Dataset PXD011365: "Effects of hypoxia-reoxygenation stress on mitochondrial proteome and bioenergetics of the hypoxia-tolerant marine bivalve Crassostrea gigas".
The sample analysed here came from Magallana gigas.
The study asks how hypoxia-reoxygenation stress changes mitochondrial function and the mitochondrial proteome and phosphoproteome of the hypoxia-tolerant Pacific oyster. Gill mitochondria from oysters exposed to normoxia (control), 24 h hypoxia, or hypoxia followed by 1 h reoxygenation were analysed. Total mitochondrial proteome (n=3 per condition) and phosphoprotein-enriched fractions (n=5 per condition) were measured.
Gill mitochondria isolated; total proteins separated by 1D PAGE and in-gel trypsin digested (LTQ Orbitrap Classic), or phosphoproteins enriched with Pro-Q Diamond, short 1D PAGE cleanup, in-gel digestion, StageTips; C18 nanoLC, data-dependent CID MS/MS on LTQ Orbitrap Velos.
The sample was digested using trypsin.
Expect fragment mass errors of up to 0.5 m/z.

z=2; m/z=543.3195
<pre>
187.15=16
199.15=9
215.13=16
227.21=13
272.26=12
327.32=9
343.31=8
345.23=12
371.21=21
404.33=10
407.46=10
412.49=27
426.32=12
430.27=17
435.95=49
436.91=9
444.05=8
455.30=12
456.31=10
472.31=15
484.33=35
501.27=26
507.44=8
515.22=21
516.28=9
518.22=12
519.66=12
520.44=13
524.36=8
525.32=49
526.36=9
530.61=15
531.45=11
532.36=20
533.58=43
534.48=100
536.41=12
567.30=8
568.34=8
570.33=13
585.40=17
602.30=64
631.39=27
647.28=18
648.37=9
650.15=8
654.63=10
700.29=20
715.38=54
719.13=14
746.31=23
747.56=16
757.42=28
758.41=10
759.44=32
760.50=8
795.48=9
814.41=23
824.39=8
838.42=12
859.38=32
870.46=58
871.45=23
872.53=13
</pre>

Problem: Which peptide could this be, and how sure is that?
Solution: AAALQVQLGSK
Certainty: 99%

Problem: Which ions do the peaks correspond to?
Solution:
327.32	b(4)
404.33	y(4)
455.30	b(5)
472.31	y(9)(2+)
532.36	y(5)
534.48	p-18(2+)
536.41	b(6)-18
631.39	y(6)
759.44	y(7)
760.50	y(7) isotope
795.48	b(8)
824.39	a(9)